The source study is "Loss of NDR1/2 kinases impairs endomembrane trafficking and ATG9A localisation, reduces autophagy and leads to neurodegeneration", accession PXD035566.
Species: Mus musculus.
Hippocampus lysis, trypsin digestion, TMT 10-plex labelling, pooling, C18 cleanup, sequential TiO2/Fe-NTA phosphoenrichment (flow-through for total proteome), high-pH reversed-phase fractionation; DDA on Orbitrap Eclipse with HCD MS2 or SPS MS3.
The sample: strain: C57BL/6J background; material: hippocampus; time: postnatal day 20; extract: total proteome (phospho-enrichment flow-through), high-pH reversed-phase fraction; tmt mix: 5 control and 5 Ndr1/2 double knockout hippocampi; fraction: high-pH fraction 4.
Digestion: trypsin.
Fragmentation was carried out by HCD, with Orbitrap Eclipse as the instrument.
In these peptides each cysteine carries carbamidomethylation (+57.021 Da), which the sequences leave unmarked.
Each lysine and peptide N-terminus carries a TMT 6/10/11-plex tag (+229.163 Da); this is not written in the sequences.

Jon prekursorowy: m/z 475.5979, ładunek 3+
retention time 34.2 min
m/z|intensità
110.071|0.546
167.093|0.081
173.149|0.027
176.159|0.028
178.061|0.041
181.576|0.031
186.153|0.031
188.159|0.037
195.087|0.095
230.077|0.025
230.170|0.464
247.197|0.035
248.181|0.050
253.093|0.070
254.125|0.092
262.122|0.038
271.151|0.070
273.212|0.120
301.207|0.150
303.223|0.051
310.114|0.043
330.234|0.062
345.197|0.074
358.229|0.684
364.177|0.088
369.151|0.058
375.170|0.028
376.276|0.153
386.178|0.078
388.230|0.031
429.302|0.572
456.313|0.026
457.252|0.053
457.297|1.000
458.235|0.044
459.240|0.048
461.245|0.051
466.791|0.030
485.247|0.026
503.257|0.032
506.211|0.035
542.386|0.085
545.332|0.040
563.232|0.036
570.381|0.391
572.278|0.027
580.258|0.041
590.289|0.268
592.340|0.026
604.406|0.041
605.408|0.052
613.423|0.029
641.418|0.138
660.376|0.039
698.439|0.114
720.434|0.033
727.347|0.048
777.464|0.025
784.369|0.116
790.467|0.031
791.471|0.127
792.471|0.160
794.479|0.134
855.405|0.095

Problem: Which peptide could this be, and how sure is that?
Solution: AGVLAGHDNRVS
Conf.: 0.99
Next best: none found

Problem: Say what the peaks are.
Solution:
110.07	imm(H)
167.09	GH-28 internal
195.09	GH internal
230.08	DN internal
230.17	tag ion
253.09	HD internal
271.15	NR internal
273.21	a1
301.21	b1
310.11	GHD internal
330.23	a2
358.23	b2
364.18	y6^2+
386.18	DNR internal
429.30	a3
457.25	y4-18
457.30	b3
458.24	y4-17
485.25	DNRV internal
542.39	a4
570.38	b4
572.28	y5-18
590.29	y5
613.42	a5
641.42	b5
660.38	b11^2+
698.44	b6
727.35	y6
784.37	y7
855.41	y8

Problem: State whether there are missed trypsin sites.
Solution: The missed-cleavage count is 1, with no cut after R10.

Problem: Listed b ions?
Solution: b1, b2, b3, b4, b5, b6 and b11.